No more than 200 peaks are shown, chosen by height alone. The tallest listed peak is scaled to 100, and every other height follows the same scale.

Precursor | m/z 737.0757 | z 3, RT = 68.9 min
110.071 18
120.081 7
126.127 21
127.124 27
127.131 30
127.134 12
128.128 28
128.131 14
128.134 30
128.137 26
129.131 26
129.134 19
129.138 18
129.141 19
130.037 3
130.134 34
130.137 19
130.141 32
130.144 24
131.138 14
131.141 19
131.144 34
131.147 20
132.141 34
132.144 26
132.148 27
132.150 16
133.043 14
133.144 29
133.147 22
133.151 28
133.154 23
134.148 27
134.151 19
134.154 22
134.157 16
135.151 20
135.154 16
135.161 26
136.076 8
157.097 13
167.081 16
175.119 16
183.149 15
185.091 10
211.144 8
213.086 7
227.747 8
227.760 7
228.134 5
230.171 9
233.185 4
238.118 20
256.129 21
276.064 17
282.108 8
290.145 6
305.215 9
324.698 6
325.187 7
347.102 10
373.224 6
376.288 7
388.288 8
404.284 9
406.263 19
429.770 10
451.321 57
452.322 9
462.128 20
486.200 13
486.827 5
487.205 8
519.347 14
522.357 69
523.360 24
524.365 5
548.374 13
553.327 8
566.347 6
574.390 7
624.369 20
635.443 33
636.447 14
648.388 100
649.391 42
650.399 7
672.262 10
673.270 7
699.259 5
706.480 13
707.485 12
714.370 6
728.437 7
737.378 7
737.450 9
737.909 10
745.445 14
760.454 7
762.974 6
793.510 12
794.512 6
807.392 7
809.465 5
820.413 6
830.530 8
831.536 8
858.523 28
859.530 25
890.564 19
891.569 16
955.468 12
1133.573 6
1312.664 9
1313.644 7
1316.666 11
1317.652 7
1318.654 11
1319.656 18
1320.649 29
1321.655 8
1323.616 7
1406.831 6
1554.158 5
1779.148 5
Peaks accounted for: 451.321 y1 +K[TMTpro], 522.357 y2 +A, 635.443 y3 +L, 706.480 y4 +A, 793.510 y5 +S, 890.564 y6 +P, 406.263 b1 +[TMTpro]-T, 519.347 b2 +L, 648.388 b3 +E, 745.445 b4 +P, 858.523 b5 +I, 1133.573 b7 +C[Carbamidomethyl]D, 1319.656 b9 +AD, 830.530 a5, 157.097 int PS-28, 167.081 int PS-18, 183.149 int PI-28, 185.091 int PS, 211.144 int PI, 213.086 int DP, 238.118 int PSA-18, 256.129 int PSA, 276.064 int C[Carbamidomethyl]D, 347.102 int C[Carbamidomethyl]DA, 462.128 int C[Carbamidomethyl]DAD, 486.200 int PIC[Carbamidomethyl]D, 672.262 int PIC[Carbamidomethyl]DAD, 133.043 immonium C(cam), 305.215 tag ion, 126.127 reporter, 127.124 reporter, 127.131 reporter, 127.134 reporter, 128.128 reporter, 128.131 reporter, 128.134 reporter, 128.137 reporter, 129.131 reporter, 129.134 reporter, 129.138 reporter, 129.141 reporter, 130.134 reporter, 130.137 reporter, 130.141 reporter, 130.144 reporter, 131.138 reporter, 131.141 reporter, 131.144 reporter, 131.147 reporter, 132.141 reporter, 132.144 reporter, 132.148 reporter, 132.150 reporter, 133.144 reporter, 133.147 reporter, 133.151 reporter, 133.154 reporter, 134.148 reporter, 134.151 reporter, 134.154 reporter, 134.157 reporter, 135.151 reporter, 135.154 reporter, 135.161 reporter, 452.322 y1+i, 487.205 int PIC[Carbamidomethyl]D+i, 523.360 y2+i, 524.365 y2+2i, 636.447 y3+i, 649.391 b3+i, 650.399 b3+2i, 673.270 int PIC[Carbamidomethyl]DAD+i, 707.485 y4+i, 794.512 y5+i, 831.536 a5+i, 859.530 b5+i, 891.569 y6+i
Top candidate: [TMTpro]-TLEPIC[Carbamidomethyl]DADPSALAK[TMTpro] - 99%
Calculated mass: 2208.1957 Da; Error: +4.3 ppm; Explained intensity: 80%; Organism: Homo sapiens; Neutral mass: 2208.205 Da; Stretches of unproven order: C6-D7, A8-D9

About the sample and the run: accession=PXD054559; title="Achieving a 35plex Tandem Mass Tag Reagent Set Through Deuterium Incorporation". Sample source (organism): Homo sapiens. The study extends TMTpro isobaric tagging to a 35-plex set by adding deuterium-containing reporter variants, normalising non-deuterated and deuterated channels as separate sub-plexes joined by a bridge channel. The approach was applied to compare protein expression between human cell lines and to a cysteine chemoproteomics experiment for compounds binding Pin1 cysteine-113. Cell lysis in 8 M urea/EPPS, reduction (TCEP), alkylation (iodoacetamide), chloroform-methanol precipitation, Lys-C/trypsin digestion, TMTpro/TMTproD labelling with bridge channel, pooling, Sep-Pak desalting; Orbitrap Exploris 480 / Eclipse LC-MS/MS. The sample: material: cells. Proteolytic enzyme: trypsin. The data were collected using HCD fragmentation.